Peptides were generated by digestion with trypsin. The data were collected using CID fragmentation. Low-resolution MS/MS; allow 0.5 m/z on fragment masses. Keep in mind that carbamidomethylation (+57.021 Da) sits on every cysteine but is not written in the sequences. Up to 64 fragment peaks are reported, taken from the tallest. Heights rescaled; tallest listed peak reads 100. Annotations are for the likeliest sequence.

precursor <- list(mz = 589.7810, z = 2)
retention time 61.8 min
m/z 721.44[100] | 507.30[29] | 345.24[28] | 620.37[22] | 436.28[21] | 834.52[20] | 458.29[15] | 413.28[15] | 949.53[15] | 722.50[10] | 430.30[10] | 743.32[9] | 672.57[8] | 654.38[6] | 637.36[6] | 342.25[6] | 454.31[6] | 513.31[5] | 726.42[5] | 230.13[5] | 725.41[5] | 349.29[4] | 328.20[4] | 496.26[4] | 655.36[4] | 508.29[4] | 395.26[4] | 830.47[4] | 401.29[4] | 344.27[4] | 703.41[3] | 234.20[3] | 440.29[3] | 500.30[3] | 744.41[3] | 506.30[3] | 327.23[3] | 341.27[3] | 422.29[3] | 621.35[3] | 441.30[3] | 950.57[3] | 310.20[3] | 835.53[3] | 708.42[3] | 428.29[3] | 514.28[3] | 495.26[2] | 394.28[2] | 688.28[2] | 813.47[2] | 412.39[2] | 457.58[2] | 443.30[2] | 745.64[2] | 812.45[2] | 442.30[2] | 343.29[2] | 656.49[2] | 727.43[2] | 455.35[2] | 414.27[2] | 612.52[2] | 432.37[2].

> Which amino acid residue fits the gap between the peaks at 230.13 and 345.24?
That is a gap of 115.11, so it matches aspartate (D) (residue mass 115.03).

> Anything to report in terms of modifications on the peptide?
The answer is no.

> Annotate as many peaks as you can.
[(234.20, "y2 +SK"), (349.29, "y3 +D"), (436.28, "y4 +S"), (507.30, "y5 +A"), (620.37, "y6 +L"), (721.44, "y7 +T"), (834.52, "y8 +I"), (949.53, "y9 +D"), (230.13, "b2 +DN"), (345.24, "b3 +D"), (458.29, "b4 +I"), (672.57, "b6 +TL"), (743.32, "b7 +A"), (830.47, "b8 +S"), (703.41, "y7-H2O"), (327.23, "b3-H2O"), (328.20, "b3-NH3"), (440.29, "b4-H2O"), (654.38, "b6-H2O"), (725.41, "b7-H2O"), (726.42, "b7-NH3"), (812.45, "b8-H2O"), (813.47, "b8-NH3"), (430.30, "a4"), (508.29, "y5 isotope"), (621.35, "y6 isotope"), (722.50, "y7 isotope"), (727.43, "b7-NH3 isotope"), (744.41, "b7 isotope"), (835.53, "y8 isotope"), (950.57, "y9 isotope")]

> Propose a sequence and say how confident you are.
DNDITLASDSK (confidence 0.99)

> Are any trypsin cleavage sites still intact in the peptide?
No.

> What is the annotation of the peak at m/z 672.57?
m/z 672.57 is b6: the first 6 residues (DNDITL), charge 1+.

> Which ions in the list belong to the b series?
b2, b3, b4, b6, b7 and b8.